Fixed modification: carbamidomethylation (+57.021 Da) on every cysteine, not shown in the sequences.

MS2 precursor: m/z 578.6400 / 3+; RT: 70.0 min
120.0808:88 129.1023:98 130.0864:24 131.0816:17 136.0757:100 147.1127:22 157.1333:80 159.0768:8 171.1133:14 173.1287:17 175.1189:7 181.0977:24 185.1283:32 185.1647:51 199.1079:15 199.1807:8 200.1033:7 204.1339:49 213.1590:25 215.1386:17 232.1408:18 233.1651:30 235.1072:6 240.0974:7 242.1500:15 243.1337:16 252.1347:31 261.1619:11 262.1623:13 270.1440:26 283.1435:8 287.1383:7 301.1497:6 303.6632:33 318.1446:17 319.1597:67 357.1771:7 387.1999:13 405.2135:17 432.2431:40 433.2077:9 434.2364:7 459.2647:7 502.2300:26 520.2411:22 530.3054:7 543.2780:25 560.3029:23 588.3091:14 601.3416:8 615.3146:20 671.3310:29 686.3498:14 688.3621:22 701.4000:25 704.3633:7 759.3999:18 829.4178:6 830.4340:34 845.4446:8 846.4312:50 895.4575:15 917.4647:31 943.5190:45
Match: ALPTAYSIASAQQLN(deam)GK 99%
Modified residues: deamidation on N15 | Chemical formula: C76H124N20O26 | Calculated mass: 1732.8996 Da | Precursor mass error: -0.8 ppm | Explained intensity: 60% | Bond coverage: 11 of 16 | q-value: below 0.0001 | Organism: Streptococcus mutans | Observed mass: 1732.898 Da | Stretches of unproven order: A1-L2, P3-S7
Peak identities: 129.1023 (y1-H2O), 130.0864 (y1-NH3), 131.0816 (int AS-CO), 136.0757 (Imm-Y), 147.1127 (y1), 157.1333 (a2), 159.0768 (int AS), 171.1133 (int PT-CO), 181.0977 (int PT-H2O), 185.1283 (b2), 199.1079 (int PT), 200.1033 (int AQ), 204.1339 (y2), 235.1072 (int AY), 242.1500 (int QL), 252.1347 (int PTA-H2O), 270.1440 (int PTA), 301.1497 (y3-H2O), 319.1597 (y3), 357.1771 (int QLN(deam)), 432.2431 (y4), 433.2077 (int PTAY), 520.2411 (int PTAYS), 543.2780 (y5-NH3), 560.3029 (y5), 671.3310 (y6-NH3), 686.3498 (b7-H2O), 688.3621 (y6), 704.3633 (b7), 759.3999 (y7), 846.4312 (y8), 917.4647 (y9)

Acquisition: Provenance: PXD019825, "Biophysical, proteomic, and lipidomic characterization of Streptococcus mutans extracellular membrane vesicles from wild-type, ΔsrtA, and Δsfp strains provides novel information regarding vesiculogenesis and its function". The sample was obtained from Streptococcus mutans serotype C. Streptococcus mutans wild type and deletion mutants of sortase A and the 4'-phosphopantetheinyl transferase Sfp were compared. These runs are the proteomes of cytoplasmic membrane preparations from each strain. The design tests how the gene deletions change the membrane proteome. Recorded for this sample: material: cytoplasmic membrane; medium: Terleckyj defined medium; genotype: wild type. Digestion protease: trypsin. Note that the instrument was Q Exactive HF.